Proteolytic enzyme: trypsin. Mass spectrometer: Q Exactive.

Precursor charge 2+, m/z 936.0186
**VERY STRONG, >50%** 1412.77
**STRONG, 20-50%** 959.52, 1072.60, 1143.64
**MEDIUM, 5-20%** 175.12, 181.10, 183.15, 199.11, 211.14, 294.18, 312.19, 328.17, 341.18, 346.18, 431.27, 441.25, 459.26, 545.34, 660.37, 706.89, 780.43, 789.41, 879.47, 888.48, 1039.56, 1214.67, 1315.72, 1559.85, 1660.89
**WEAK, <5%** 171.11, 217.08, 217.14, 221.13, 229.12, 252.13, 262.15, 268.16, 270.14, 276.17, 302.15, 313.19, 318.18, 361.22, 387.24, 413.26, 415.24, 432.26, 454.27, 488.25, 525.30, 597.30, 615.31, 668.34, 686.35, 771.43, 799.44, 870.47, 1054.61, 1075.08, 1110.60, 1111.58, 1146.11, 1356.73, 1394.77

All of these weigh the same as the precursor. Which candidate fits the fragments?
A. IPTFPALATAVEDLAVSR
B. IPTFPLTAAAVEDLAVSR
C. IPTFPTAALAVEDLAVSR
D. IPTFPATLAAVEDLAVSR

C, i.e. IPTFPTAALAVEDLAVSR. For the b and y ions, the match counts are 19 for A, 19 for B, 23 for C and 20 for D.

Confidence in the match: 99%
Peak labels:
mz,ion
171.11,internal-AV
175.12,y1
181.10,internal-PT-H2O
183.15,a2
199.11,internal-PT
211.14,b2
229.12,internal-VE
252.13,internal-PTA-H2O
262.15,y2
270.14,internal-PTA
294.18,b3-H2O
312.19,b3
328.17,internal-PTF-H2O
341.18,internal-PTAA
346.18,internal-PTF
361.22,y3
431.27,a4
432.26,y4
441.25,b4-H2O
454.27,internal-PTAAL
459.26,b4
525.30,internal-PTAALA
545.34,y5
615.31,internal-PTFPTA
660.37,y6
706.89,y14++
780.43,y15++
789.41,y7
799.44,b8
870.47,y8-H2O
879.47,y17++
888.48,y8
959.52,y9
1072.60,y10
1143.64,y11
1214.67,y12
1315.72,y13
1394.77,y14-H2O
1412.77,y14
1559.85,y15
1660.89,y16